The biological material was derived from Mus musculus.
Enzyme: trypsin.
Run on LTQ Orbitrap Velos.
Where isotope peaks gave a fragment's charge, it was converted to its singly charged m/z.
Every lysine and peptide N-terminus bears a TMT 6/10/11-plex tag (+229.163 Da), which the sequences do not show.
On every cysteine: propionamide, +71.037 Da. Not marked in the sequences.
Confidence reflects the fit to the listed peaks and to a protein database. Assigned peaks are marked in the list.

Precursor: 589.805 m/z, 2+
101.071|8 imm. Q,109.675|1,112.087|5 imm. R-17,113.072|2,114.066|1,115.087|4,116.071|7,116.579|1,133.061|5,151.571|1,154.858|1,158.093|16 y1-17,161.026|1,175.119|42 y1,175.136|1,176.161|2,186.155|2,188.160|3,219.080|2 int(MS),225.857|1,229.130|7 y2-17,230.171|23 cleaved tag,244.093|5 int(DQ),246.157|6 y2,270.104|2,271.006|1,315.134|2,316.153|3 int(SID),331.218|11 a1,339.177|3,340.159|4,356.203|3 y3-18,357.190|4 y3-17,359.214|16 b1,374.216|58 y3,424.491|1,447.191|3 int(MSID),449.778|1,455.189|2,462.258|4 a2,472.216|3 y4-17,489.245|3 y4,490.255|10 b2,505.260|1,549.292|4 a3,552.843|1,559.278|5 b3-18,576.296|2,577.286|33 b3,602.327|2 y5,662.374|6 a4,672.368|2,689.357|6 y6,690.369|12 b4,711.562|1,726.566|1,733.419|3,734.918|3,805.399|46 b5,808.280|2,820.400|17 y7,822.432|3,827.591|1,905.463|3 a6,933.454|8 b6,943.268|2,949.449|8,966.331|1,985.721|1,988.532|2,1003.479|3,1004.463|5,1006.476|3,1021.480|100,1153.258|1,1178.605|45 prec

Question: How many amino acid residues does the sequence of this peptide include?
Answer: It contains 8 residues.

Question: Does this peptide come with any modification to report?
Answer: Negative.

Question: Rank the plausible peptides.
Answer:
1) EMSIDQAR, probability 99%

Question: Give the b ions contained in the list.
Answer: b1, b2, b3, b4, b5 and b6.

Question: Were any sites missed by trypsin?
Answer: The peptide contains none.

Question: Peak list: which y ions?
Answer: y1, y2, y3, y4, y5, y6 and y7.

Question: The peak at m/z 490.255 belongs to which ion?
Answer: The peak at m/z 490.255 is the ion b2, which here means the first 2 residues (EM), charge 1+.